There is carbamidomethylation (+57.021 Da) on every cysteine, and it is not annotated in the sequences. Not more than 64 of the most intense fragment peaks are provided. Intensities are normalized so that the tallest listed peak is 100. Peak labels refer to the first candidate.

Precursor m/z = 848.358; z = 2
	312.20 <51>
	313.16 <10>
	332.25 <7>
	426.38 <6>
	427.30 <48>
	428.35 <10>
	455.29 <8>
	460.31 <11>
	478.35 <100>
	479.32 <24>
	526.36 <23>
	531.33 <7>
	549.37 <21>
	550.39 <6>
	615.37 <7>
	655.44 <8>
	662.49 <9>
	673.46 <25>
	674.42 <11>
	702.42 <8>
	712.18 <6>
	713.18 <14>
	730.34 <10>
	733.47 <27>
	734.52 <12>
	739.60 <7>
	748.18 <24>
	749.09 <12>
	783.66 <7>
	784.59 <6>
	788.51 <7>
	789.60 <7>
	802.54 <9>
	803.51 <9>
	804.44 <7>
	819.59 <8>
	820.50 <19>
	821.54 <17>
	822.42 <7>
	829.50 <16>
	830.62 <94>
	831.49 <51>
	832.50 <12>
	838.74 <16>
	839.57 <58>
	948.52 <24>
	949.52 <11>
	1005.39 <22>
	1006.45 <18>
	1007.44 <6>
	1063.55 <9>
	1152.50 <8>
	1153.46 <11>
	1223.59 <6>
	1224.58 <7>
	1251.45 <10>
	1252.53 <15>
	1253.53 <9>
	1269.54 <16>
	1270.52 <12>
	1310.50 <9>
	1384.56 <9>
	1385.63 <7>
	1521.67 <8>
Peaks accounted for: 312.20 is y2 | 427.30 is y3 | 428.35 is y3+i | 455.29 is b5-H2O | 526.36 is y4 | 615.37 is b6-H2O | 655.44 is y5-H2O | 673.46 is y5 | 674.42 is y5+i | 730.34 is b7-H2O | 739.60 is y12-H2O²⁺ | 802.54 is y6-H2O | 803.51 is y6-NH3 | 820.50 is y6 | 839.57 is precursor-H2O²⁺ | 948.52 is y7 | 949.52 is y7+i | 1005.39 is b9-H2O | 1063.55 is y8 | 1152.50 is b10-H2O | 1153.46 is b10-NH3 | 1223.59 is y9 | 1252.53 is b11-NH3 | 1253.53 is b11-NH3+i | 1269.54 is b11 | 1270.52 is b11+i | 1310.50 is y10 | 1384.56 is b12 | 1385.63 is b12+i | 1521.67 is b13
Peptide call: EAANSCDQFFVN(deam)HR (98%)
Matched intensity: 44%

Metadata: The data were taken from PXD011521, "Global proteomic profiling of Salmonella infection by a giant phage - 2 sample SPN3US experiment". The study profiles the proteome of Salmonella enterica serovar Typhimurium cells infected with the giant phage SPN3US. It compares them with an uninfected culture at 20 minutes post infection. Each sample's gel lane was cut into six slices that were analysed separately. Digestion of the proteins employed trypsin. The mass spectrometer was LTQ Orbitrap Velos. Low-resolution MS/MS; allow 0.5 m/z on fragment masses.